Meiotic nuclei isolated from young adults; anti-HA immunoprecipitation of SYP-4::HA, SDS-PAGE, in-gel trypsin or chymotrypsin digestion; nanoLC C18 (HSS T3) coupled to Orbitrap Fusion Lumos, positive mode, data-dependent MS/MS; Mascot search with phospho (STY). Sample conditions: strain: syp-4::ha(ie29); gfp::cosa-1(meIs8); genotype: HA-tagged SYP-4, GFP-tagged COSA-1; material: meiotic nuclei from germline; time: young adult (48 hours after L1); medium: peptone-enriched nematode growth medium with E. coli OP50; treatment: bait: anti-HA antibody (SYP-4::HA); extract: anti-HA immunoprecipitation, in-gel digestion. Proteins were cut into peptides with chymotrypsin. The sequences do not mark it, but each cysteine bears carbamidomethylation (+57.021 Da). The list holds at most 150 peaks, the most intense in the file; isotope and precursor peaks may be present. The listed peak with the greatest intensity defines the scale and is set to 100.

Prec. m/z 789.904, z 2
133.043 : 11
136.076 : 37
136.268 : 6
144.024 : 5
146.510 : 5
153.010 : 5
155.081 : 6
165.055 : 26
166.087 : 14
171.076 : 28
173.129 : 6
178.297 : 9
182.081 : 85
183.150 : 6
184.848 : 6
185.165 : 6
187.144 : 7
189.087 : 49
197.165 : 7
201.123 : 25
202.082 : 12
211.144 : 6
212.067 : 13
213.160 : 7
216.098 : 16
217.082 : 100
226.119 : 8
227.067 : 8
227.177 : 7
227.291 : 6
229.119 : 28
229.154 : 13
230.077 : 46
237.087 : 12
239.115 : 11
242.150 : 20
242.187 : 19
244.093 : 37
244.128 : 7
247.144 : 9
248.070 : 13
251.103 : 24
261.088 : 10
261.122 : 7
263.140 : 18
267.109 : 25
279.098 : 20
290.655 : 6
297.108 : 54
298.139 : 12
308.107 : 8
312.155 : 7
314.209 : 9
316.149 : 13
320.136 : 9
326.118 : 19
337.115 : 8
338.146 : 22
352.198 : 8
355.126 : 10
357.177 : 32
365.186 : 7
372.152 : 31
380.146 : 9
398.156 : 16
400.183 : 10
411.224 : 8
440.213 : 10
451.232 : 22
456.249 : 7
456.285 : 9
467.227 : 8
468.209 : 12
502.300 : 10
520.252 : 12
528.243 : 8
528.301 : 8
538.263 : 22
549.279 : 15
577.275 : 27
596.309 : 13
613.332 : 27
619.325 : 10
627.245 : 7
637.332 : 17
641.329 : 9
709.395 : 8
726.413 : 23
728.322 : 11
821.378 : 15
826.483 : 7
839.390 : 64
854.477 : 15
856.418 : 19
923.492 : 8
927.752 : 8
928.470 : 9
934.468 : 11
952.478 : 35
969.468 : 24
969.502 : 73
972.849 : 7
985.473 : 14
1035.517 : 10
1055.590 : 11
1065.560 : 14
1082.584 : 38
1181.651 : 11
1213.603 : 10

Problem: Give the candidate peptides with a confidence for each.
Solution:
#1 IKDQQLQDLVTDY [confident]

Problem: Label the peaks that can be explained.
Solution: 136.076 imm Y, 182.081 y1, 242.187 b2, 279.098 y2-H2O, 297.108 y2, 298.139 internal-VTD-H2O, 314.209 internal-LVT, 316.149 internal-VTD, 357.177 internal-LQD, 372.152 internal-DQQ, 380.146 y3-H2O, 398.156 y3, 456.249 internal-QDLV, 596.309 b5-NH3, 613.332 b5, 709.395 b6-NH3, 726.413 b6, 826.483 a7, 854.477 b7, 952.478 b8-NH3, 969.502 b8, 1065.560 b9-NH3, 1082.584 b9, 1181.651 b10

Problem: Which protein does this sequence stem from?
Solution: Eukaryotic translation initiation factor 3 subunit C (eif-3.C, O02328), residues 153 to 165.

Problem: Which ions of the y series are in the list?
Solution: y1, y2 and y3.

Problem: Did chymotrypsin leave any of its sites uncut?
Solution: 2 left uncut: after L6 and L9.

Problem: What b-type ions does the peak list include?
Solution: b2, b5, b6, b7, b8, b9 and b10.